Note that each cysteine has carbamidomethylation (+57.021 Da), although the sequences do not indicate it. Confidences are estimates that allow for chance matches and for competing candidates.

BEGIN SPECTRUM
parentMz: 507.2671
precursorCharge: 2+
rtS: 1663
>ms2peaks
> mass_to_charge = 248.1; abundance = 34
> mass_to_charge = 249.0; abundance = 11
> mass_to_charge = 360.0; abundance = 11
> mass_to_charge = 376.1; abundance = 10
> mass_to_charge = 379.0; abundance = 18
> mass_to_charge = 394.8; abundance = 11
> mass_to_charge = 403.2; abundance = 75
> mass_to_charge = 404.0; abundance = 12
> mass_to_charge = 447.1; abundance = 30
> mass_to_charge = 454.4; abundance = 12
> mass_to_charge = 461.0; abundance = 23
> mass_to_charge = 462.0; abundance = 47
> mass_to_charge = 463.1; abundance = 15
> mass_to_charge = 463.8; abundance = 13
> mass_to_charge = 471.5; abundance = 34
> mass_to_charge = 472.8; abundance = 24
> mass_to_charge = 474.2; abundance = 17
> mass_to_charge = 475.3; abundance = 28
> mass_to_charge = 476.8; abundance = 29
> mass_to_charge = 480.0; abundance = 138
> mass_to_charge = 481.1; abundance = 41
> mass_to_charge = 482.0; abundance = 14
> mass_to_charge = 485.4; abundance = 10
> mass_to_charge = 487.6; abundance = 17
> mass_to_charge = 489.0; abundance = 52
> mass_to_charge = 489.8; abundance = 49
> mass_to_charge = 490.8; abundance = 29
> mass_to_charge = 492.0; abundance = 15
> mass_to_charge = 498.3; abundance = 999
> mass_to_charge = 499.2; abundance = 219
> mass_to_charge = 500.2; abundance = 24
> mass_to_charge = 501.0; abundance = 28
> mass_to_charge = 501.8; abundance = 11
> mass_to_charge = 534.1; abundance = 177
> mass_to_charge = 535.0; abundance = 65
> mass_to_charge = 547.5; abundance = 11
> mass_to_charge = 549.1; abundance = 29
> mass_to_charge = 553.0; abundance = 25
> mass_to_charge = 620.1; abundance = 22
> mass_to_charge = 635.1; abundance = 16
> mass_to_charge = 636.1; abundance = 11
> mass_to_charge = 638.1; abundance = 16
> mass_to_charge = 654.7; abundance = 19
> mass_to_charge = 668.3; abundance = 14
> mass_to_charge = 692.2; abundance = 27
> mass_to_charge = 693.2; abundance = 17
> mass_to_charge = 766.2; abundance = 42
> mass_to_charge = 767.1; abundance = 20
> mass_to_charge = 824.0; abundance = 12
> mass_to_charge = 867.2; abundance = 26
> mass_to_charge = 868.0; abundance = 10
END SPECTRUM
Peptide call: (pyro)-QPLGTSAQTK (prob. 99%)
Mods: cyclisation to pyroglutamate on the N-terminus | Calculated monoisotopic mass: 1012.5189 Da | Precursor mass error: +0.7 ppm | Matched intensity: 67% | Cleavages seen: 6 of 9 | Residues the ladder does not order: Q1-P2, G4-T5, A7-Q8
Assignments: y2 (248.1), y4 (447.1), y5 (534.1), y7 (692.2), y8^2+ (403.2), b5 (480.0), b8 (766.2), b9 (867.2), b5-H2O (462.0), b6-H2O (549.1), b7-H2O (620.1), p-H2O^2+ (498.3), b5 iso1 (481.1), y5 iso1 (535.0), b8 iso1 (767.1), b9 iso1 (868.0)

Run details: The proteins underwent trypsin digestion. Which fragmentation method? CID. The fragment scans are low resolution (about ±0.5 m/z).